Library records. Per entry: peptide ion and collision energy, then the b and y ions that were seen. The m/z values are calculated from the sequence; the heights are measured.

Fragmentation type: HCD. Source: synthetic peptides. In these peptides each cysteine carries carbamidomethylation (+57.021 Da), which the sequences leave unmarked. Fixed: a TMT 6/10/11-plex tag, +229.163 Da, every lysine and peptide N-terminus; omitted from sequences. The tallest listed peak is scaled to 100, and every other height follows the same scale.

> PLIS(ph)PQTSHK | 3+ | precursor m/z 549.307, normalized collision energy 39
257.171 49 y2²⁺
300.687 14 y3²⁺
351.211 9 y4²⁺
376.276 100 y1
440.307 52 b2
463.766 12 y6²⁺
513.335 48 y2
553.391 19 b3
600.367 39 y3
701.414 31 y4
829.473 4 y5

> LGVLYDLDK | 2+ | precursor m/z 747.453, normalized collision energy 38
343.254 38 b1
376.276 100 y1
400.276 41 b2
491.303 14 y2
499.344 49 b3
604.387 32 y3
612.428 24 b4
719.414 12 y4
775.492 8 b5
882.477 15 y5
890.518 25 b6
995.561 14 y6
1003.603 4 b7
1094.630 3 y7
1118.630 15 b8
1151.651 13 y8

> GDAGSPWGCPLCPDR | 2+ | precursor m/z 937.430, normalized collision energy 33
175.119 94 y1
287.192 11 b1
387.199 35 y3
402.219 100 b2
473.256 21 b3
530.277 29 b4
547.229 12 y4
617.309 86 b5
714.362 5 b6
757.366 37 y6
900.441 25 b7
917.397 10 y7
957.463 19 b8
974.418 26 y8
1117.493 43 b9
1257.550 49 y10
1327.630 11 b11
1401.604 12 y12
1472.641 27 y13
1487.661 10 b12
1699.741 12 b14

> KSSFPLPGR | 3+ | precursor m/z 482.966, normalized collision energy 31
175.119 33 y1
270.169 3 y5²⁺
294.218 11 b1²⁺
329.193 22 y3
337.734 6 b2²⁺
381.250 30 b3²⁺
442.277 5 y4
454.784 88 b4²⁺
503.310 26 b5²⁺
539.330 54 y5
559.852 100 b6²⁺
587.428 1 b1
608.379 4 b7²⁺
636.889 30 b8²⁺
686.398 12 y6
761.492 3 b3
773.430 8 y7
860.462 17 y8
908.561 10 b4
1118.697 4 b6

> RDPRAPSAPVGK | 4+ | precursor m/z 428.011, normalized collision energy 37
193.639 1 b1²⁺
251.153 10 b2²⁺
252.156 1 b4³⁺
275.835 1 b5³⁺
308.186 2 b6³⁺
315.213 5 y4²⁺
337.196 8 b7³⁺
360.875 8 b8³⁺
376.276 9 y1
377.730 2 b4²⁺
386.271 3 b1
393.226 7 b9³⁺
413.248 2 b5²⁺
433.297 100 y2
501.298 53 b2
505.291 13 b7²⁺
532.366 31 y3
540.809 47 b8²⁺
604.869 3 y10²⁺
629.418 6 y4

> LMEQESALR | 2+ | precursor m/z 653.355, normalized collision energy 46
175.119 100 y1
288.203 8 y2
343.254 62 b1
359.240 8 y3
446.272 30 y4
474.295 52 b2
603.337 56 b3
731.396 33 b4
860.439 23 b5
947.471 12 b6
963.456 9 y8
1018.508 2 b7

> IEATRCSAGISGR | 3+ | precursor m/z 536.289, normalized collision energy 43
175.119 90 y1
232.140 15 y2
319.172 46 y3
343.254 41 b1
400.745 24 b5²⁺
432.257 16 y4
472.297 79 b2
480.760 4 b6²⁺
482.243 7 y9²⁺
489.278 89 y5
524.276 15 b7²⁺
532.767 9 y10²⁺
543.334 68 b3
559.795 17 b8²⁺
560.315 65 y6
568.285 49 y11²⁺
588.306 100 b9²⁺
632.807 32 y12²⁺
644.382 37 b4
644.848 12 b10²⁺
647.347 62 y7
688.364 12 b11²⁺
716.874 30 b12²⁺
807.378 58 y8
1175.604 6 b9

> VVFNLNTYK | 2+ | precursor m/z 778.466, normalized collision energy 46
329.239 100 b1
376.276 23 y1
428.307 49 b2
539.339 14 y2
575.375 20 b3
640.387 7 y3
689.418 23 b4
754.430 4 y4
802.502 4 b5
867.514 1 y5
916.545 3 b6

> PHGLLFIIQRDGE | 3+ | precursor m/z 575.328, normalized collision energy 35
148.060 2 y1
205.082 1 y2
232.645 22 b2²⁺
261.155 75 b3²⁺
317.697 81 b4²⁺
359.180 3 y6²⁺
374.239 61 b5²⁺
447.774 14 b6²⁺
464.282 11 b2
476.210 13 y4
504.316 1 b7²⁺
521.303 54 b3
604.269 46 y5
630.851 2 y11²⁺
634.387 71 b4
717.353 100 y6
747.471 50 b5
760.451 1 b11²⁺
788.962 1 b12²⁺
830.437 69 y7
894.540 27 b6
977.505 64 y8
1007.624 5 b7
1090.589 16 y9
1260.695 1 y11

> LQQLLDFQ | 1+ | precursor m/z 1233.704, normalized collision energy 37
147.076 3 y1
294.145 3 y2
343.254 59 b1
471.313 80 b2
599.371 100 b3
712.456 46 b4
825.540 13 b5
940.567 45 b6

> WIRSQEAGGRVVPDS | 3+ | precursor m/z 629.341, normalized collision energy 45
106.050 10 y1
221.077 13 y2
318.130 85 y3
343.221 19 b3²⁺
416.250 100 b1
417.198 10 y4
450.766 12 b5²⁺
515.288 29 b6²⁺
529.334 53 b2
550.806 16 b7²⁺
579.317 32 b8²⁺
607.828 57 b9²⁺
672.367 12 y6
685.878 6 b10²⁺
772.467 13 b4
786.410 26 y8
857.448 37 y9
986.490 10 y10
1029.568 7 b6
1114.549 9 y11
1201.581 13 y12

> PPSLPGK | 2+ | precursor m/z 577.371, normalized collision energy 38
327.223 5 b1
376.276 14 y1
424.276 1 b2
433.297 4 y2
511.308 16 b3
530.350 100 y3
624.392 31 b4
643.434 9 y4
730.466 6 y5
778.466 2 b6
827.519 29 y6

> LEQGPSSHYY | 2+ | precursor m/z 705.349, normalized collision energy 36
182.081 4 y1
343.254 17 b1
345.145 11 y2
472.297 36 b2
482.203 10 y3
533.280 16 b8²⁺
569.235 3 y4
600.355 43 b3
614.812 4 b9²⁺
657.377 77 b4
753.320 2 y6
754.430 6 b5
810.342 2 y7
841.462 51 b6
928.494 100 b7
1065.553 6 b8